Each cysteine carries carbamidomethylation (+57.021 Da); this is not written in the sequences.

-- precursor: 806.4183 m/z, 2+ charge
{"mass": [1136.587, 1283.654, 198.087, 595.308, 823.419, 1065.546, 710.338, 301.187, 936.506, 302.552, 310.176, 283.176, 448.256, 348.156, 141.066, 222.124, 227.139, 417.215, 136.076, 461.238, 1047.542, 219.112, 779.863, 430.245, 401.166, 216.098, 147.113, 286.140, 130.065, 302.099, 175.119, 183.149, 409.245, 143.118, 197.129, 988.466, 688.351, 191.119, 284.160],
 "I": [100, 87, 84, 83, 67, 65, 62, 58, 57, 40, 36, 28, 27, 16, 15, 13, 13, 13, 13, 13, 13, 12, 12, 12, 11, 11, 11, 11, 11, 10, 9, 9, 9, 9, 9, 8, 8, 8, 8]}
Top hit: GTGLFAEILDGEVYK
Certainty: 99%
Modifications: none | Calculated monoisotopic mass: 1610.8192 Da | Share of listed intensity explained: 73% | Bond coverage: 11 of 14 | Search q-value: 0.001 | Source protein: NADP-dependent glyceraldehyde-3-phosphate dehydrogenase (KK1_038102, A0A151RDE3) | Residues: 4-18 | Termini: one end was not made by the enzyme | Residues the ladder does not order: G1-G3, G11-E12
Annotated peaks: 136.076 Y immonium, 141.066 b2-H2O, 147.113 y1, 191.119 int FA-CO, 198.087 b3-H2O, 216.098 b3, 219.112 int FA, 286.140 int LDG, 302.099 int DGE, 310.176 y2, 348.156 int FAE, 401.166 int DGEV, 409.245 y3, 461.238 int LFAE, 595.308 y5, 710.338 y6, 823.419 y7, 936.506 y8, 1047.542 y9-H2O, 1065.546 y9, 1136.587 y10, 1283.654 y11

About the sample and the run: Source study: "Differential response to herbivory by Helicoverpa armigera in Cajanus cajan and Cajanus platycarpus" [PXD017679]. The biological source of the sample is Cajanus cajan. Recorded for this sample: material: leaf. Digestion: trypsin. The mass spectrometer used for acquisition was Q Exactive HF.